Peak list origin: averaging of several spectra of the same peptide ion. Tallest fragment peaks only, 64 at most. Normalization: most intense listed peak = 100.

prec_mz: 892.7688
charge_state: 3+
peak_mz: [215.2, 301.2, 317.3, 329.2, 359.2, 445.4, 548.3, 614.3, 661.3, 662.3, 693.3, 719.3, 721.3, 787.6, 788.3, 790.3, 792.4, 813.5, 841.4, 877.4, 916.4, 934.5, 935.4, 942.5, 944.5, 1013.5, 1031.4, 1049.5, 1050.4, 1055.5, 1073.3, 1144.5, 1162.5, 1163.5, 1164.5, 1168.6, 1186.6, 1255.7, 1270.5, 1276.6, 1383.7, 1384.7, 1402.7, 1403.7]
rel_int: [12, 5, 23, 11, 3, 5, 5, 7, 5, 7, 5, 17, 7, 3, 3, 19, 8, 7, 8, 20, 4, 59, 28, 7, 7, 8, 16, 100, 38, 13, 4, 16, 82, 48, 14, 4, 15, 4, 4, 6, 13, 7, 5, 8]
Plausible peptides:
1. IEKDWYTL(+6)MNTIIN(deam)GSASEADAAR (probable)
PTMs: a heavy SILAC label on L8 and deamidation on N14
Explained intensity: 78%
Bond coverage: 9 of 23
Organism: Escherichia coli
Ions assigned: 215.2 [a2], 317.3 [y3], 614.3 [y6-H2O], 719.3 [y7], 790.3 [y8], 877.4 [y9], 916.4 [y10-H2O], 934.5 [y10], 935.4 [y10 iso1], 1031.4 [y11-H2O], 1049.5 [y11], 1050.4 [y11 iso1], 1055.5 [b8], 1144.5 [y12-H2O or y21-H2O++], 1162.5 [y12], 1163.5 [y12 iso1], 1168.6 [b9-H2O], 1186.6 [b9], 1383.7 [b11-H2O]

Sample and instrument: Sample organism: Escherichia coli. Spectra were acquired by HCD fragmentation. MS2 resolution: low (0.5 m/z tolerance).